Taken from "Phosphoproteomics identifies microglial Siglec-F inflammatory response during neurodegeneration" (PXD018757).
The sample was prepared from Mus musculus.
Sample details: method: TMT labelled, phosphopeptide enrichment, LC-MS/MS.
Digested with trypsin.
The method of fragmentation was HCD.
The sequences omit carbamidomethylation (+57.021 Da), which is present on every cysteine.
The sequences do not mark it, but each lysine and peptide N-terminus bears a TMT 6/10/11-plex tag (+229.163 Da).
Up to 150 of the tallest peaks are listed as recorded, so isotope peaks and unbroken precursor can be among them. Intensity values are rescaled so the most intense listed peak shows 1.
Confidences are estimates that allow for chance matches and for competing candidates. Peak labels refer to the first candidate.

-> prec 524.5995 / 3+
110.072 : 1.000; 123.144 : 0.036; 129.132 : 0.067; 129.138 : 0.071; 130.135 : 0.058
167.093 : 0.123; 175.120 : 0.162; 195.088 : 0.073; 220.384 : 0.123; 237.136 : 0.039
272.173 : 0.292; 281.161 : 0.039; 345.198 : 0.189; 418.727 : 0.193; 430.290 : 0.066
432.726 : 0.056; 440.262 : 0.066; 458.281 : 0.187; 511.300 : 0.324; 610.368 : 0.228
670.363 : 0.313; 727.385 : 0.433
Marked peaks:
mz,ion
175.12,y1 +R
272.17,y2 +P
345.20,b1 +D
458.28,b2 +L
670.36,b4 +PD
727.39,b5 +G
432.73,b6 2+ +H
440.26,y4-H3PO4
511.30,y5-H3PO4
610.37,y6-H3PO4
430.29,a2
167.09,int GH-CO
195.09,int GH
237.14,int HV
110.07,imm H
129.13,reporter ion
129.14,reporter ion
130.14,reporter ion
Best hit: DLPDGHVAVS(ph)PR
Assignment confidence: high, 99%
Mods: phosphorylation on S10 | Formula: C62[13C]4H108N18[15N]O23P | Theoretical neutral mass: 1570.7708 Da | Error: +3.8 ppm | Protein match: Isoform 10 of Calmodulin-regulated spectrin-associated protein 3 (Camsap3, Q80VC9-10) | Position in protein: 326-337 | Protein's organism: Mus musculus | Residues the ladder does not order: P3-D4, V7-S10